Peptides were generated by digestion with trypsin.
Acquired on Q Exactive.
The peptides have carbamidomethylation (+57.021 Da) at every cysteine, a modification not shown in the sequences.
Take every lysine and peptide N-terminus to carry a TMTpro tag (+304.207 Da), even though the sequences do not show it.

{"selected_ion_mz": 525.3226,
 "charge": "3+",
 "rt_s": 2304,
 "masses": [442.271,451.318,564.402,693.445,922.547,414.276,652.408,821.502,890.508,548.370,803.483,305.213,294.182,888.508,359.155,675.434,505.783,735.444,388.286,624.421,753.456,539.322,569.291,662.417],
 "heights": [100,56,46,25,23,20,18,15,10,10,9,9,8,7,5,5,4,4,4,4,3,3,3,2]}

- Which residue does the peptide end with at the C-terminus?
  Lysine, written K.

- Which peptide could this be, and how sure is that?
  HPLTQELK, secure, 99%

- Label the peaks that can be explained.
  442.271 [b1] | 451.318 [y1] | 564.402 [y2] | 693.445 [y3] | 922.547 [y5] | 414.276 [a1] | 652.408 [b3] | 821.502 [y4] | 305.213 [whole tag] | 359.155 [int. TQE] | 675.434 [y3-H2O] | 505.783 [b6(2+)] | 735.444 [b4-H2O] | 753.456 [b4] | 539.322 [b2] | 569.291 [int. PLTQE]

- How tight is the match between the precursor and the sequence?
  theoretical_mz=525.3234; error=-1.6 ppm.

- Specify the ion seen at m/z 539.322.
  Peak m/z 539.322 -> b2: the first 2 residues (HP), charge 1+.